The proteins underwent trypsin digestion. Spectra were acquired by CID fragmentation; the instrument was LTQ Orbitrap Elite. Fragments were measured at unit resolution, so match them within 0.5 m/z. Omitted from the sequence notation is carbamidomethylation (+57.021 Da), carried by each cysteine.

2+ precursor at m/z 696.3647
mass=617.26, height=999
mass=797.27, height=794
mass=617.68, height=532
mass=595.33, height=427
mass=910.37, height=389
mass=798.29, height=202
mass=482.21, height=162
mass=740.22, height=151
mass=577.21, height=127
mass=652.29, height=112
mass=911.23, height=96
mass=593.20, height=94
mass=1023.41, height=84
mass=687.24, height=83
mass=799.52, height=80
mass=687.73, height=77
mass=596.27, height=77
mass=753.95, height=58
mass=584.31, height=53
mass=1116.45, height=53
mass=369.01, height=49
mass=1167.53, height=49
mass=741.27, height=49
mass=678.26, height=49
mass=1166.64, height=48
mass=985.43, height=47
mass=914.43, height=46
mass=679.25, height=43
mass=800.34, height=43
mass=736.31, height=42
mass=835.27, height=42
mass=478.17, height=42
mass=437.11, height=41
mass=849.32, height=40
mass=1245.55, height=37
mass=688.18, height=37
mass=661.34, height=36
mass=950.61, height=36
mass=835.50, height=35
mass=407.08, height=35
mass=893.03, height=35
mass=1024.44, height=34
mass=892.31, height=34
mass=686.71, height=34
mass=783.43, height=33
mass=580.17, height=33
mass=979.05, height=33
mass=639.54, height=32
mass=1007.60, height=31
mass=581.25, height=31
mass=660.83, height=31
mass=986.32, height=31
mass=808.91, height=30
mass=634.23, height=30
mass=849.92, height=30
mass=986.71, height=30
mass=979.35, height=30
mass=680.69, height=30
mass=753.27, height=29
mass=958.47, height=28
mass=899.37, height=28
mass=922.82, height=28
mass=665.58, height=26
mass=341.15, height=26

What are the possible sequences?
1. ASPLLLGFDAMEK | 0.99

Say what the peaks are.
a4 341.15, y3 407.08, y4 478.17, b5 482.21, b6-18 577.21, y5 593.20, b6 595.33, b6+i 596.27, y11(2+) 617.26, b7-18 634.23, b7 652.29, y12(2+) 660.83, p-18(2+) 687.24, y6 740.22, y6+i 741.27, y7 797.27, y7+i 798.29, y8-18 892.31, y8 910.37, y8+i 911.23, b9 914.43, b10 985.43, b10+i 986.32, y9 1023.41, y9+i 1024.44, b11 1116.45, b12 1245.55